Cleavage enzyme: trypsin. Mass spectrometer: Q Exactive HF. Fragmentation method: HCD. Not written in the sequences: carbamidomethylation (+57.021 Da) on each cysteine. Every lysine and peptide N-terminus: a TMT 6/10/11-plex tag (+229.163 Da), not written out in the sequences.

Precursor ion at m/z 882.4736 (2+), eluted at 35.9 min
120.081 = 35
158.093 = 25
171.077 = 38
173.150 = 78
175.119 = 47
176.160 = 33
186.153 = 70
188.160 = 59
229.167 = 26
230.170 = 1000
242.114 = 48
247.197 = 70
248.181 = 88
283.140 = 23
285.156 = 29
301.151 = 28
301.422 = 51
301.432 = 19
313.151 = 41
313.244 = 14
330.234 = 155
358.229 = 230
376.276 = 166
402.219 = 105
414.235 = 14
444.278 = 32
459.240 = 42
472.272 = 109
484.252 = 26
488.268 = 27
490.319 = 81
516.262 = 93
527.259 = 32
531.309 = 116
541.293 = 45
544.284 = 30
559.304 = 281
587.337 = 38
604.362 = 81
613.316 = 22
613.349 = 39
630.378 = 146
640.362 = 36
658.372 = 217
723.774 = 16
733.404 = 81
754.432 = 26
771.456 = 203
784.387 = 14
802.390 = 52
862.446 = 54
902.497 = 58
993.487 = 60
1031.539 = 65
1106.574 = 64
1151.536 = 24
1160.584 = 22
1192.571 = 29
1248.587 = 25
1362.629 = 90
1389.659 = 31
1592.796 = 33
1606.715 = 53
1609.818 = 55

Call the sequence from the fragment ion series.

A neutral mass of 1762.933 Da follows from the precursor at m/z 882.4736 with charge 2+.

y ions read from the C-terminal end; the starting point is water plus a proton (19.018):
y1 376.276: +357.258 = K(+229.16)
y2 490.319: +114.043 = N
y3 604.362: +114.043 = N
y4 733.404: +129.042 = E
y5 862.446: +129.042 = E
y6 993.487: +131.041 = M
y7 1106.574: +113.087 = L/I
Final y -> MH+: 657.37 = a gap that this step does not resolve

The b ions, taken from the N-terminus, build up from a proton (1.007):
b1 358.229: +357.222 = Q with the terminal +229.16
b2 472.272: +114.043 = N
b3 559.304: +87.032 = S
b4 658.372: +99.068 = V
b5 771.456: +113.084 = L/I
b6 902.497: +131.041 = M
b7 1031.539: +129.042 = E
b8 1160.584: +129.045 = E
Difference between MH+ less water and the last b ion: 585.35 = a gap that this step does not resolve

It matches QNSVLMEENNK, which is 1762.929 Da by calculation. These steps cannot tell L from I.

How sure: firm
Explained peaks:
230.170	whole tag
283.140	internal-NSV-H2O
301.151	internal-NSV
330.234	a1
358.229	b1
376.276	y1
414.235	internal-NSVL
444.278	a2
472.272	b2
490.319	y2
531.309	a3
541.293	b3-H2O
559.304	b3
587.337	y3-NH3
604.362	y3
630.378	a4
640.362	b4-H2O
658.372	b4
733.404	y4
754.432	b5-NH3
771.456	b5
862.446	y5
902.497	b6
993.487	y6
1031.539	b7
1106.574	y7
1160.584	b8